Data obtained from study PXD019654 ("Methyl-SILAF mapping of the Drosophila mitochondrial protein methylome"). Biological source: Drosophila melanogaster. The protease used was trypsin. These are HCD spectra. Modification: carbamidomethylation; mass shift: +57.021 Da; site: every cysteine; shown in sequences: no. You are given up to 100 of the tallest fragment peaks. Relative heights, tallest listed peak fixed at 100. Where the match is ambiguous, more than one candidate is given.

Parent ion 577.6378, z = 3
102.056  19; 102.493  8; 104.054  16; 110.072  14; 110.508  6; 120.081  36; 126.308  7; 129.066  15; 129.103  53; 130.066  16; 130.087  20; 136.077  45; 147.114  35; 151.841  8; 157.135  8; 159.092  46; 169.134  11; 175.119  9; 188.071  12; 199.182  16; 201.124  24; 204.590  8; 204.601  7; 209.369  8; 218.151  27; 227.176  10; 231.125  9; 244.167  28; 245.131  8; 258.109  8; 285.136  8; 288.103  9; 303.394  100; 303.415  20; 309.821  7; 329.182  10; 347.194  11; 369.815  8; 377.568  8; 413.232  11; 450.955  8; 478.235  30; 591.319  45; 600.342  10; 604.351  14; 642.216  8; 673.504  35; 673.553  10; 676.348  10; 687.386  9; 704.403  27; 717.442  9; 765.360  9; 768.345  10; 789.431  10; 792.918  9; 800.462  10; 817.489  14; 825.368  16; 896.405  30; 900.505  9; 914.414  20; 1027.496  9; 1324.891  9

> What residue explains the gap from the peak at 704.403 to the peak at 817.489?
It works out to 113.086, which fits leucine or isoleucine (L/I) (residue mass 113.084).

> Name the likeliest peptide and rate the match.
EQWRADGALLLMEAK (prob. 0.99)

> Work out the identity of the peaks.
147.114 → y1
218.151 → y2
347.194 → y3
478.235 → y4
591.319 → y5
704.403 → y6
817.489 → y7
258.109 → b2
914.414 → b8
1027.496 → b9
129.103 → y1-H2O
130.087 → y1-NH3
201.124 → y2-NH3
329.182 → y3-H2O
800.462 → y7-NH3
792.918 → y14-NH3^2
768.345 → b6-H2O
825.368 → b7-H2O
896.405 → b8-H2O
102.056 → a1
129.066 → internal-GA
199.182 → internal-LL-CO
227.176 → internal-LL
245.131 → internal-LM
104.054 → imm M
159.092 → imm W

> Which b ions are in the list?
b2, b8 and b9.